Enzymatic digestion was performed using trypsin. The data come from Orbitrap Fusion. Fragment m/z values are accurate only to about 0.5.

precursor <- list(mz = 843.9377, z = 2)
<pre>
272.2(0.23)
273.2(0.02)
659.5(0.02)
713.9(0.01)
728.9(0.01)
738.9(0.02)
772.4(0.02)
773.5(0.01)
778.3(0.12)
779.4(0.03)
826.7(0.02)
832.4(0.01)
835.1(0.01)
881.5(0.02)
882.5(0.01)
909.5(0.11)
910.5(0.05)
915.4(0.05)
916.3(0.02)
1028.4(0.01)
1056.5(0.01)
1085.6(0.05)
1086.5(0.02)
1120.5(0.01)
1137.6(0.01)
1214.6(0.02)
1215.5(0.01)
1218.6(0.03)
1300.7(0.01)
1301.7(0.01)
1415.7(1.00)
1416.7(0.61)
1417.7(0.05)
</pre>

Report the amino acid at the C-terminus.
Arginine [R].

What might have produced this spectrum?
{"IFVIEGLHPMYDPR": 0.99}

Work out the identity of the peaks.
y2 = 272.2 | b7 = 772.4 | b7 M+1 = 773.5 | y6 = 778.3 | y6 M+1 = 779.4 | a8 = 881.5 | b8 = 909.5 | b8 M+1 = 910.5 | y7 = 915.4 | y7 M+1 = 916.3 | y9 = 1085.6 | y9 M+1 = 1086.5 | b10 = 1137.6 | b11 = 1300.7 | b11 M+1 = 1301.7 | b12 = 1415.7 | b12 M+1 = 1416.7

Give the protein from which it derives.
Phosphoribulokinase (KP509_27G016700, A0A8T2RE54), residues 180 to 193.

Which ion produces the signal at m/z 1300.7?
The ion observed at m/z 1300.7 is b11. It represents the first 11 residues (IFVIEGLHPMY), charge 1+.

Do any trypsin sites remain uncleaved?
Missed cleavages: none.